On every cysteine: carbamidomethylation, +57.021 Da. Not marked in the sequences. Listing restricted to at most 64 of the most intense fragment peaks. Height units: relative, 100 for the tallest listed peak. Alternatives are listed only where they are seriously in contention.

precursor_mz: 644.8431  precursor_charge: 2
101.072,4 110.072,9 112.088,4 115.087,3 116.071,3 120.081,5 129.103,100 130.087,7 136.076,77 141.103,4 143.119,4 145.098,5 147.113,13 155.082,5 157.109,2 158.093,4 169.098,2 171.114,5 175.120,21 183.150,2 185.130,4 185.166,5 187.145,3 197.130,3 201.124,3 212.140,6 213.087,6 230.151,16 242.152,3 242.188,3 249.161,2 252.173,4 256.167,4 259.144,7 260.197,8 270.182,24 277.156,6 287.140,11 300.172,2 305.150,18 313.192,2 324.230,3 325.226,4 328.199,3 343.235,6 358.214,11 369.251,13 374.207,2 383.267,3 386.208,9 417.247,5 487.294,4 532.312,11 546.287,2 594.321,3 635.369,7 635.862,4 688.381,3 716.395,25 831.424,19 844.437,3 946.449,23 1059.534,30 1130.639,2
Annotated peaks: 112.09 imm(R-NH3), 157.11 y1-H2O, 158.09 y1-NH3, 175.12 y1, 212.14 b2-H2O, 230.15 b2, 325.23 b3-H2O, 343.24 b3, 417.25 y3, 546.29 y4, 594.32 y10^2, 716.40 y6, 831.42 y7, 946.45 y8, 1059.53 y9
Call: TKLDDGLELER, 99%
Modified residues: none | Chemical formula: C54H93N15O21 | Theoretical neutral mass: 1287.6670 Da | Precursor mass error: +3.6 ppm | Matched intensity: 28% | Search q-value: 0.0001

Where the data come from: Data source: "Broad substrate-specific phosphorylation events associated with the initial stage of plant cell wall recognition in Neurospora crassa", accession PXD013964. The material is from Neurospora crassa. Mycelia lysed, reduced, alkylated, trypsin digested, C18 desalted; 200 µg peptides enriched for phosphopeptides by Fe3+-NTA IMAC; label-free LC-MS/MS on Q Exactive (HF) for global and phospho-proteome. Conditions of this sample: strain: FGSC 2489; genotype: wild type; medium: Vogel's salts, pre-grown on 2% sucrose; treatment: cellobiose; dose: 0.5%; time: 2 minute. Proteolysis: trypsin.